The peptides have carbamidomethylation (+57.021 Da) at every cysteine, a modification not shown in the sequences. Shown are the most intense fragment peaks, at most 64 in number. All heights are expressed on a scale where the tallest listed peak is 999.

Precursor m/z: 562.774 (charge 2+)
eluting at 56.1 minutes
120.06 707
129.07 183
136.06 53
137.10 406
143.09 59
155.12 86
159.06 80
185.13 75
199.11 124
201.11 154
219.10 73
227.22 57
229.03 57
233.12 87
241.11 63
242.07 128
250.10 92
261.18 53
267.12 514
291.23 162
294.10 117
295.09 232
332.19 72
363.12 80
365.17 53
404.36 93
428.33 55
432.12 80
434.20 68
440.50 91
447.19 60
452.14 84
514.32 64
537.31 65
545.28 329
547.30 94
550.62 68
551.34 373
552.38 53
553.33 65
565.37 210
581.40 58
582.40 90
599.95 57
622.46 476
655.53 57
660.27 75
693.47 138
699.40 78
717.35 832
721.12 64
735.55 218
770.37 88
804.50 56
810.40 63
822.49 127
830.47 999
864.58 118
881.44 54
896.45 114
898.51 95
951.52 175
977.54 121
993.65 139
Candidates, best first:
#1 FFLGDLCSR(+10.01) - 99%
PTMs: a heavy SILAC label on R9
Formula: C44[13C]6H75N9[15N]4O14S
Calculated mass: 1123.5360 Da
Intensity explained: 36%
Cleavages seen: 7 of 8
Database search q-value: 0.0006
Organism: Homo sapiens
Interpreted peaks: y1 at 185.13 | y3 at 432.12 | y4 at 545.28 | y5 at 660.27 | y6 at 717.35 | y7 at 830.47 | y8 at 977.54 | b2 at 295.09 | b6 at 693.47 | y6-H2O at 699.40 | b4-H2O at 447.19 | a2 at 267.12

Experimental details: Origin (species): Homo sapiens. Sample details: strain: HEK293 Flp-In T-REx; material: whole cell lysate; medium: SILAC DMEM high glucose with 10% dialyzed FBS; time: 72 h after siRNA transfection; silac mix: TRABD siRNA versus non-targeting siRNA. Enzyme: trypsin. The spectra come from Orbitrap Ascend, and fragmentation was by HCD. Expect fragment mass errors of up to 0.5 m/z.